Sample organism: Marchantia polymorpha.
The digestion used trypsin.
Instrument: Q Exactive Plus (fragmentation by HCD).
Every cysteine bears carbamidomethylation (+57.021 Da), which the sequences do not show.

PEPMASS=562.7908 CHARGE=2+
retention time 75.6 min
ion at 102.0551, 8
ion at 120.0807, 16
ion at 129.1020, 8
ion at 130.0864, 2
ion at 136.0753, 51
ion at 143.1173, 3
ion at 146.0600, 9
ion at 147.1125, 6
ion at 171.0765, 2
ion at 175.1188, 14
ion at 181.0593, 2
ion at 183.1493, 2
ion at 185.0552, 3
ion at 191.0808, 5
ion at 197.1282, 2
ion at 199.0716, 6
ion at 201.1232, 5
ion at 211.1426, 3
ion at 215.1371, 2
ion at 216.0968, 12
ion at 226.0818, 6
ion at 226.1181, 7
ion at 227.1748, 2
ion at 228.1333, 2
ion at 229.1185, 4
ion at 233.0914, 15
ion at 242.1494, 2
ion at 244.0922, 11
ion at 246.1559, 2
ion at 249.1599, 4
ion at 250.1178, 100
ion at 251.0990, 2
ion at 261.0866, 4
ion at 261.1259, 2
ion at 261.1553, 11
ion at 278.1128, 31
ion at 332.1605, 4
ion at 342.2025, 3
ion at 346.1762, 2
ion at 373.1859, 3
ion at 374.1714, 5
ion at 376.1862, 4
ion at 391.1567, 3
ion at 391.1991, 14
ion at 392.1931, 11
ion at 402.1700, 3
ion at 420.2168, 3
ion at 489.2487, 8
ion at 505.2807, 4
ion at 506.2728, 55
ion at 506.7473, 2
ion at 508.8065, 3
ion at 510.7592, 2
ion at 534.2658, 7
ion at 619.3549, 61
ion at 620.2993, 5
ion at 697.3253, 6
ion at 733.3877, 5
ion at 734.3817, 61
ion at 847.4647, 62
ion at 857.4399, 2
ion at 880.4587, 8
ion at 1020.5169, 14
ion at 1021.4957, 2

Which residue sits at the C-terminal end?
Arginine, R.

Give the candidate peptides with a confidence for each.
NYLDIPYAR
Confidence: confident

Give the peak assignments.
250.1178 a2; 847.4647 y7; 619.3549 y5; 734.3817 y6; 506.2728 y4; 136.0753 Y immonium; 278.1128 b2; 175.1188 y1; 391.1991 b3; 392.1931 y3-17; 489.2487 y4-17; 201.1232 LD-28 internal; 374.1714 b3-17; 229.1185 LD internal; 261.0866 b2-17; 332.1605 PYA internal; 373.1859 b3-18; 342.2025 LDI internal; 211.1426 IP internal; 183.1493 IP-28 internal; 246.1559 y2

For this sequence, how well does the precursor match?
The m/z calculates to 562.7904, so the error is +0.7 ppm.

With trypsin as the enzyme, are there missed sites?
Zero.

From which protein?
FAD/NAD(P)-binding domain-containing protein (AXG93_3833s1250, A0A176VN79), residues 37 to 45.